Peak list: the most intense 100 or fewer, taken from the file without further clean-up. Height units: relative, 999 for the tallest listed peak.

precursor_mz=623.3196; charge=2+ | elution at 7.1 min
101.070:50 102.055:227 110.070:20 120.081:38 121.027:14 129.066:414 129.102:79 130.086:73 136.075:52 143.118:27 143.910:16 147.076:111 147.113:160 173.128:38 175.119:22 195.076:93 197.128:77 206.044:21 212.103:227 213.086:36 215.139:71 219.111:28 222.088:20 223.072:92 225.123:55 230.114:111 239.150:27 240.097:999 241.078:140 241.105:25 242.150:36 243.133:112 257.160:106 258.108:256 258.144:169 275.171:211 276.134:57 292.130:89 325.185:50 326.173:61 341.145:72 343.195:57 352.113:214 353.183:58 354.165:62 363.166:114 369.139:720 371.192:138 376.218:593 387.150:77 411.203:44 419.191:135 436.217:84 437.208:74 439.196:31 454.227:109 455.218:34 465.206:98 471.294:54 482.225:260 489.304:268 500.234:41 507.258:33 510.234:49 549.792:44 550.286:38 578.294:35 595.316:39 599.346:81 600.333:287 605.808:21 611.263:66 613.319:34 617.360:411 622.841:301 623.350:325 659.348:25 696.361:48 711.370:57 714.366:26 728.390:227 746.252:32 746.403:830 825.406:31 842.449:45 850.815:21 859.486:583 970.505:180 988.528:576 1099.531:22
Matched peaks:
  101.070 immonium Q
  102.055 a1
  129.102 y1-H2O
  130.086 y1-NH3
  147.113 y1
  197.128 internal LT-H2O
  215.139 internal LT
  225.123 internal EL-H2O
  230.114 a2
  240.097 b2-H2O
  241.078 b2-NH3
  242.150 internal QL
  243.133 internal EL
  257.160 y2-H2O
  258.108 b2
  258.144 y2-NH3
  275.171 y2
  325.185 internal QLT-H2O
  343.195 internal QLT
  353.183 internal QEL-H2O
  369.139 b3-H2O
  371.192 internal QEL
  376.218 y3
  387.150 b3
  471.294 y4-H2O
  482.225 b4-H2O
  489.304 y4
  500.234 b4
  549.792 y9-H2O²⁺
  550.286 y9-NH3²⁺
  599.346 y5-H2O
  600.333 y5-NH3
  611.263 b5-H2O
  617.360 y5
  728.390 y6-H2O
  746.403 y6
  859.486 y7
  988.528 y8
  1099.531 b9
ID: EQELEQLTQK, probability 99%
Mods: none; Theoretical neutral mass: 1244.6248 Da; Error: -0.2 ppm; Explained intensity: 68%; Residues whose order the peaks leave open: E1-Q2

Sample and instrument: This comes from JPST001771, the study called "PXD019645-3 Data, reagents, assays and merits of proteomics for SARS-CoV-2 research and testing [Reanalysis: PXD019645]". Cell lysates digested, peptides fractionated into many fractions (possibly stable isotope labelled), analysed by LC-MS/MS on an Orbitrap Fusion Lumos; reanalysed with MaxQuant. The sample: material: cells. Proteins were proteolysed with trypsin. Source instrument: Orbitrap Fusion Lumos.